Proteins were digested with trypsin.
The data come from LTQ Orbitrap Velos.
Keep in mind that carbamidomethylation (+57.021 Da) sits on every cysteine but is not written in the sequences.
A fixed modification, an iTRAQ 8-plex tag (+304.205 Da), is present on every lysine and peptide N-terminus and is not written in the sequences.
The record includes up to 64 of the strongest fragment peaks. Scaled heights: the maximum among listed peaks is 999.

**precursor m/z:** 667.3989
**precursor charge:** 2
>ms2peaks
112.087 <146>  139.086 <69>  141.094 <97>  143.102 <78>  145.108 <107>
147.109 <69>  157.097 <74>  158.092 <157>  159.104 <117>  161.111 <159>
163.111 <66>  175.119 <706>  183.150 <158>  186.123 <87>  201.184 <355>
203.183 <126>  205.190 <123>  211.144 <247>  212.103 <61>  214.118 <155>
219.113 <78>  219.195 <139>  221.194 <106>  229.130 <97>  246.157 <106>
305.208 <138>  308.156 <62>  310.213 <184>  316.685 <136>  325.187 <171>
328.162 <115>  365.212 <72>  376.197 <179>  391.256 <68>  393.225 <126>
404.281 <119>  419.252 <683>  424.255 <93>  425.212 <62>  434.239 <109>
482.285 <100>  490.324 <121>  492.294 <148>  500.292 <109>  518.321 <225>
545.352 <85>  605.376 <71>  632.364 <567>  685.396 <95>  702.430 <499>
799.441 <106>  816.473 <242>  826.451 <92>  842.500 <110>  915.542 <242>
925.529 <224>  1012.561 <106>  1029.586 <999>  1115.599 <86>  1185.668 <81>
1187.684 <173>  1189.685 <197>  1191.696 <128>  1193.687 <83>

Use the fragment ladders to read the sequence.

The uncharged mass of the precursor at m/z 667.3989 (2+) is 1332.783 Da.

In the y series, reading runs from the C-terminus and begins at water plus a proton (19.018):
y1 175.119: +156.101 = R
y2 246.157: +71.038 = A
y3 393.225: +147.068 = F
y4 492.294: +99.069 = V
y5 605.376: +113.082 = L/I
y6 702.430: +97.054 = P
y7 816.473: +114.043 = N
y8 915.542: +99.069 = V
From the last y ion to the whole peptide (MH+): 418.25 = N with the terminal +304.21

Start at 1.007 (a proton) and follow the b series from the N-terminus:
b1 419.252: +418.245 = N with the terminal +304.21
b2 518.321: +99.069 = V
b3 632.364: +114.043 = N
b5 842.500: +210.136 = possibly L/I + P

NVNPLVFAR is the matched peptide, and its calculated mass is 1332.782 Da. The steps do not tell L from I, so the letters chosen there are not shown by the ladders.

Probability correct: 0.99
What each peak is: y1 (175.12), y2 (246.16), y3 (393.23), y4 (492.29), y5 (605.38), y6 (702.43), y7 (816.47), y8 (915.54), b1 (419.25), b2 (518.32), b3 (632.36), b5 (842.50), y1-NH3 (158.09), y2-NH3 (229.13), y3-NH3 (376.20), y6-NH3 (685.40), y7-NH3 (799.44), a1 (391.26), a2 (490.32), int PL-CO (183.15), int VN-CO (186.12), int PL (211.14), int NP (212.10), int VN (214.12), int FA (219.11), int PLV (310.21), int NPL (325.19), int VNPL (424.26), imm(R-NH3) (112.09)